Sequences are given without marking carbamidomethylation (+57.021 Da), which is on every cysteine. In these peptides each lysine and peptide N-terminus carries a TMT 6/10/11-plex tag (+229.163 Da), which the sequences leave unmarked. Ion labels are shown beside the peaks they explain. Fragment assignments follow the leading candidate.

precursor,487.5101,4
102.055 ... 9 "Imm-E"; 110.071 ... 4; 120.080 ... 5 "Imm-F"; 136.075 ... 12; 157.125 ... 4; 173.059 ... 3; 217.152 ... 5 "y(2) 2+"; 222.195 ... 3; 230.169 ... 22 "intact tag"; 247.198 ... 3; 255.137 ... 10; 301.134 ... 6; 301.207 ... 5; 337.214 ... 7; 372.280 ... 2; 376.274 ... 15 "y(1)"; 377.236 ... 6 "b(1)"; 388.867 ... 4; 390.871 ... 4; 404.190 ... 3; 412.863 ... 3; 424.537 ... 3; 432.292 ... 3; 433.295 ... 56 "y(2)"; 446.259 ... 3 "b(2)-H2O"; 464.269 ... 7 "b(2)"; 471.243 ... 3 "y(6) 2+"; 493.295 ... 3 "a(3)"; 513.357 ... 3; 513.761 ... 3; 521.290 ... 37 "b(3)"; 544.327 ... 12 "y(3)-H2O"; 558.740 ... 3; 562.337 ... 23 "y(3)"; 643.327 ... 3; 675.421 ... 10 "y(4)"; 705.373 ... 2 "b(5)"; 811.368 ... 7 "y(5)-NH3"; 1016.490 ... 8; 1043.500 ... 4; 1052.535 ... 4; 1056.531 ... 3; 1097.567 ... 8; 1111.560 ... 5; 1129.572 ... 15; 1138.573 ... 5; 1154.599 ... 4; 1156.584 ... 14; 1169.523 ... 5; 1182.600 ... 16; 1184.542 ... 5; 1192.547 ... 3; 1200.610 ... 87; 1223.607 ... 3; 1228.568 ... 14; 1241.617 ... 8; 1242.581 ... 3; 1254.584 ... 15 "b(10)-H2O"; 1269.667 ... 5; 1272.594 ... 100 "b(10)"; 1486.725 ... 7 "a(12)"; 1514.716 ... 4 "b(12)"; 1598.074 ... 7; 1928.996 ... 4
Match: FSGPSTTVIDLEGK and a calcium ion in place of two protons (+37.947 Da), position not fixed by the fragments
Chance of being right: 90%
Measured neutral mass: 1946.011 Da

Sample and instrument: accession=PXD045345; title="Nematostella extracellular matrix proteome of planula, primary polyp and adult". The sample was taken from Nematostella vectensis. Experimental condition: material: decellularized mesoglea (extracellular matrix). The protein sample was treated with trypsin for digestion. Instrument: Q Exactive.